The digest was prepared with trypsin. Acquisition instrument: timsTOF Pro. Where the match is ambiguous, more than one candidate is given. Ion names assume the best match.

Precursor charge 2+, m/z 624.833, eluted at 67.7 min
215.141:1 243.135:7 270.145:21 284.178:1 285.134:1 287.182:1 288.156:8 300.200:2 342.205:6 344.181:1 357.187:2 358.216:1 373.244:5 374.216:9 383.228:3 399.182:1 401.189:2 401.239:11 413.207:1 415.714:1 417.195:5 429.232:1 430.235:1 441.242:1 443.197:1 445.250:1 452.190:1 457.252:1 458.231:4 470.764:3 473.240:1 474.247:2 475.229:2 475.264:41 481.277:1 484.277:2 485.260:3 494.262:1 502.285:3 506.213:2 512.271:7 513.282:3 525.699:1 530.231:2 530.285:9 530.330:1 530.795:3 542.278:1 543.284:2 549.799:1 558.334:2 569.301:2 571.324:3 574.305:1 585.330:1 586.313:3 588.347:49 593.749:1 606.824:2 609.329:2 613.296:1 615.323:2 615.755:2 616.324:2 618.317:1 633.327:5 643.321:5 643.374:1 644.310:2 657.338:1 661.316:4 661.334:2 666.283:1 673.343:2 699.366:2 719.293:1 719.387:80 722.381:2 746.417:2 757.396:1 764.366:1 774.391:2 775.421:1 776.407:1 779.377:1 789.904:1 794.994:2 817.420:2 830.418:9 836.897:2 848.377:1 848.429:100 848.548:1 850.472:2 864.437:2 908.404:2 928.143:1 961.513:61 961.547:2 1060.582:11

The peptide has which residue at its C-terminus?
Residue: arginine (R).

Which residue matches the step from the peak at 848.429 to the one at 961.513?
The gap equals 113.084 and corresponds to leucine or isoleucine (L/I), which has a residue mass of 113.084.

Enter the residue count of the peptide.
Its length is 11 residues.

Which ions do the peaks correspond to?
374.216 = y_3 +QAR; 475.264 = y_4 +T; 588.347 = y_5 +I; 719.387 = y_6 +M; 848.429 = y_7 +E; 961.513 = y_8 +L; 1060.582 = y_9 +V; 530.795 = y_9++; 574.305 = y_10++ +S; 288.156 = b_3 +TSV; 401.239 = b_4 +L; 530.285 = b_5 +E; 661.316 = b_6 +M; 357.187 = y_3-NH3; 457.252 = y_4-H2O; 458.231 = y_4-NH3; 571.324 = y_5-NH3; 830.418 = y_7-H2O; 415.714 = y_7-H2O++; 270.145 = b_3-H2O; 383.228 = b_4-H2O; 512.271 = b_5-H2O; 373.244 = a_4; 502.285 = a_5; 633.327 = a_6; 616.324 = precursor-NH3++; 215.141 = internal IT; 243.135 = internal LE; 342.205 = internal VLE; 429.232 = internal SVLE; 473.240 = internal VLEM

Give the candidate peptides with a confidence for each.
TSVLEMITQAR
Assignment confidence: 0.99

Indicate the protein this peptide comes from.
Dynamin-like GTPase OPA1, mitochondrial (EDS130_LOCUS10374, A0A813S331, Adineta ricciae), residues 234 to 244 (not unique: other genes encoding it, 20).